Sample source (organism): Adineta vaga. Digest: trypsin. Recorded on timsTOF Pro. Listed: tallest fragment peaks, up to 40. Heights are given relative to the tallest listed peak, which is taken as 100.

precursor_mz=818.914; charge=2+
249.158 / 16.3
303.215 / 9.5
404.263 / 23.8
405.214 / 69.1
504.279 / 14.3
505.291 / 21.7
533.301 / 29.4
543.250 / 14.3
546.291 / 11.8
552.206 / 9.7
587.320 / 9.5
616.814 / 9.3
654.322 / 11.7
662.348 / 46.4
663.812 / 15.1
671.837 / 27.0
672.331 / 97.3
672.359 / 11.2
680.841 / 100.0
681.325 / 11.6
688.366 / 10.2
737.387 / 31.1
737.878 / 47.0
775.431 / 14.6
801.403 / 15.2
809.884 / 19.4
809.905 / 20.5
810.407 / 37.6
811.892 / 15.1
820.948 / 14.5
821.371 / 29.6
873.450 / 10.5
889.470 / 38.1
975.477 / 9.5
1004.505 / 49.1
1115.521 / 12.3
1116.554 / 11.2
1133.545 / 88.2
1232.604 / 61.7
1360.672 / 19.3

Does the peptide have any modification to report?
Negative.

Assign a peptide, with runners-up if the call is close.
- YLQVEDNLEETKR (secure)

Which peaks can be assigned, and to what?
249.158 → a2
303.215 → y2
404.263 → y3
405.214 → b3
504.279 → b4
533.301 → y4
616.814 → y10²⁺
662.348 → y5
671.837 → y11-H2O²⁺
672.331 → y11-NH3²⁺
680.841 → y11²⁺
737.387 → y12²⁺
775.431 → y6
809.905 → precursor-H2O²⁺
810.407 → precursor-NH3²⁺
889.470 → y7
975.477 → b8
1004.505 → y8
1115.521 → y9-H2O
1133.545 → y9
1232.604 → y10
1360.672 → y11

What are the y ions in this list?
y2, y3, y4, y5, y6, y7, y8, y9, y10, y11 and y12.

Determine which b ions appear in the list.
b3, b4 and b8.

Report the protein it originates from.
Uncharacterized protein (EDS130_LOCUS2613, A0A813PLU3, Adineta ricciae), residues 128 to 140; it is shared, with other genes numbering 10.

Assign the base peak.
m/z 680.841 is due to y11²⁺, that is, the last 11 residues (QVEDNLEETKR), charge 2+.